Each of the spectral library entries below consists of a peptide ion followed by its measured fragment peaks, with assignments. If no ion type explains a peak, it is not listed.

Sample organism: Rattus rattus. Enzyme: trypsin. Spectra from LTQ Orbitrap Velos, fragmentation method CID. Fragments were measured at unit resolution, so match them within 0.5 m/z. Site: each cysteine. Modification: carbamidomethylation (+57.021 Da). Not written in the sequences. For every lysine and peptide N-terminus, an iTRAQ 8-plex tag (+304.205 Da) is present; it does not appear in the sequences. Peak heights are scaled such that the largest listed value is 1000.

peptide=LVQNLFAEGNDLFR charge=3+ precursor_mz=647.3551
322.30=196 [y2]
380.33=172 [b4++]
418.41=144 [b1]
419.34=46 [b1 M+1]
425.83=44 [y7++]
435.35=118 [y3]
461.35=52 [y8++]
510.38=589 [b6++]
517.36=230 [b2]
545.95=570 [b7++]
550.42=131 [y4]
551.47=46 [y4 M+1]
601.52=93 [b8-H2O++]
664.48=276 [y5]
721.39=1000 [y6]
722.47=168 [y6 M+1]
753.63=413 [b11++]
759.59=442 [b4]
760.50=62 [b4 M+1]
809.96=126 [b12++]
850.49=602 [y7]
851.37=114 [y7 M+1]
872.63=741 [b5]
873.65=153 [b5 M+1]
883.78=279 [b13++]
921.57=633 [y8]
922.52=77 [y8 M+1]
1019.71=277 [b6]
1020.67=63 [b6 M+1]
1051.63=115 [y9-NH3]
1068.66=366 [y9]
1069.72=83 [y9 M+1]
1090.76=103 [b7]
Match confidence: 99%

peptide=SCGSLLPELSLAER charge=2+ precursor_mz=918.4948
392.32=183 [b1]
409.28=119 [y7++]
488.44=71 [y4]
534.39=65 [b2-H2O]
552.32=119 [b2]
575.37=233 [y5]
609.25=186 [b3]
668.45=80 [a4]
678.47=302 [b4-H2O]
679.51=72 [b4-H2O M+1]
688.49=877 [y6]
689.49=215 [y6 M+1]
696.38=455 [b4]
697.48=93 [b4 M+1]
781.51=361 [a5]
791.50=557 [b5-H2O]
792.56=132 [b5-H2O M+1]
809.52=1000 [b5]
810.50=155 [b5 M+1]
817.58=94 [y7]
818.59=55 [y7 M+1]
896.45=58 [y8-H2O]
914.64=86 [y8]
915.58=62 [y8 M+1]
922.54=695 [b6]
923.59=268 [b6 M+1]
1027.66=723 [y9]
1028.76=300 [y9 M+1]
1120.69=64 [a8]
1130.60=68 [b8-H2O]
1140.73=314 [y10]
1141.70=151 [y10 M+1]
1148.68=259 [b8]
1149.63=103 [b8 M+1]
1227.63=286 [y11]
1228.64=110 [y11 M+1]
1261.72=149 [b9]
1262.69=66 [b9 M+1]
1284.74=370 [y12]
1285.70=194 [y12 M+1]
1427.78=66 [y13-NH3]
1444.72=533 [y13]
1445.78=334 [y13 M+1]
1661.88=161 [b13]
1662.89=123 [b13 M+1]
Match confidence: 99%

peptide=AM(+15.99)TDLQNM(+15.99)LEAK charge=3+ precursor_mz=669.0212
376.35=40 [b1]
451.39=225 [y1]
452.39=32 [y1 M+1]
513.44=60 [y6++]
522.39=442 [y2]
547.75=76 [b7++]
577.56=20 [y7++]
612.68=114 [b8-H2O++]
621.49=1000 [b8++]
624.45=29 [b3]
633.48=200 [y3-H2O]
677.83=46 [b9++]
739.47=79 [b4]
740.49=21 [b4 M+1]
742.59=188 [b10++]
764.58=182 [y4]
765.58=42 [y4 M+1]
778.12=94 [b11++]
852.54=80 [b5]
853.55=24 [b5 M+1]
911.63=23 [y5]
980.56=130 [b6]
981.55=34 [b6 M+1]
1025.71=24 [y6]
1094.62=43 [b7]
1095.61=17 [b7 M+1]
1241.59=44 [b8]
1242.61=17 [b8 M+1]
Match confidence: 99%

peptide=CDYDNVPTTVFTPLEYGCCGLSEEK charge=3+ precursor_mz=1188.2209
434.33=112 [y1-NH3]
437.32=74 [a1]
451.43=1000 [y1]
580.33=146 [b2]
709.46=90 [y3]
966.63=193 [y6]
1071.61=907 [b6]
1072.62=388 [b6 M+1]
1150.69=94 [b7-H2O]
1151.69=107 [b7-NH3]
1286.64=148 [y8]
1287.73=71 [y8 M+1]
1469.84=615 [b10]
1470.79=136 [b10 M+1]
1617.00=144 [b11]
1717.92=358 [b12]
1718.89=115 [b12 M+1]
1928.01=109 [b14]
1947.07=297 [y14]
1947.95=166 [y14 M+1]
Match confidence: 99%

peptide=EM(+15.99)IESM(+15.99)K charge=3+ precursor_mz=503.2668
343.39=579 [y3++]
407.89=123 [y4++]
412.38=438 [b4++]
434.36=295 [b1]
447.04=104 [b5-H2O++]
451.43=1000 [y1]
452.41=125 [y1 M+1]
464.55=102 [y5++]
520.41=190 [b6-H2O++]
537.97=91 [y6++]
563.33=46 [b2-H2O]
580.39=78 [y2-H2O]
581.35=902 [b2]
582.34=170 [b2 M+1]
598.42=371 [y2]
599.42=51 [y2 M+1]
667.47=111 [y3-H2O]
685.47=939 [y3]
686.48=221 [y3 M+1]
694.44=664 [b3]
695.42=141 [b3 M+1]
796.50=119 [y4-H2O]
814.45=128 [y4]
823.52=521 [b4]
824.50=167 [b4 M+1]
892.52=37 [b5-H2O]
910.44=107 [b5]
Match confidence: 99%